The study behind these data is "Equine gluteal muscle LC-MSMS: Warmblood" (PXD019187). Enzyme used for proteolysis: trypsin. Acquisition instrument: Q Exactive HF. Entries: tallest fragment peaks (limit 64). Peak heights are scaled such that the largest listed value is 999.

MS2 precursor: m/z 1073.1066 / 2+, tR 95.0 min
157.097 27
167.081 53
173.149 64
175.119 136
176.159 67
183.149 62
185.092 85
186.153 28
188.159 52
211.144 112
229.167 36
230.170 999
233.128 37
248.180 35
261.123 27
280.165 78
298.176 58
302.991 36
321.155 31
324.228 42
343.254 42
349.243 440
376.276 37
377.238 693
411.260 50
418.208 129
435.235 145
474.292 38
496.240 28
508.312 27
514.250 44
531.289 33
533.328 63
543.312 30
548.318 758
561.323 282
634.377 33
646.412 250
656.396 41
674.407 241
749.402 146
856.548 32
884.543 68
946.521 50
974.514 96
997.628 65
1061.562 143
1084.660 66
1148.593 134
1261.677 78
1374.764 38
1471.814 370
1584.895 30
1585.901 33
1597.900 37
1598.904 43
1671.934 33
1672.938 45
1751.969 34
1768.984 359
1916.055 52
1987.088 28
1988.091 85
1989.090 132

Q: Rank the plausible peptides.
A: [TMT6plex]-FPSLPLLSPSLTDLPYR (99%)

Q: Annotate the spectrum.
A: internal PS-CO (157.10); internal PS-H2O (167.08); y(1) (175.12); internal LP-CO (183.15); internal PS (185.09); internal LP (211.14); cleaved tag (230.17); internal PY-CO (233.13); internal PY (261.12); internal PSL-H2O (280.17); internal PSL (298.18); y(2)-NH3 (321.16); internal LPL (324.23); a(1) (349.24); b(1) (377.24); internal SLPL (411.26); y(3)-NH3 (418.21); y(3) (435.24); b(2) (474.29); internal PSLPL (508.31); internal PSLTD (514.25); y(9)++ (531.29); a(3) (533.33); b(3)-H2O (543.31); y(4) (548.32); b(3) (561.32); a(4) (646.41); b(4)-H2O (656.40); b(4) (674.41); a(6) (856.55); b(6) (884.54); b(7) (997.63); y(9) (1061.56); b(8) (1084.66); y(10) (1148.59); y(11) (1261.68); y(12) (1374.76); y(13) (1471.81); y(14) (1584.90); y(14) isotope (1585.90); b(13) (1597.90); b(13) isotope (1598.90); y(15) (1671.93); y(15) isotope (1672.94); y(16)-NH3 (1751.97); y(16) (1768.98)

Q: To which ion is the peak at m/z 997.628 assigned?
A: m/z 997.628, ion b(7), the first 7 residues (FPSLPLL), charge 1+.

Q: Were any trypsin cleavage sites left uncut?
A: Missed sites: 0.

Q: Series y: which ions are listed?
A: y1, y3, y4, y9, y10, y11, y12, y13, y14, y15 and y16.

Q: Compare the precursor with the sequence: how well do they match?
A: The computed m/z is 1073.1115; the error is therefore -4.6 ppm.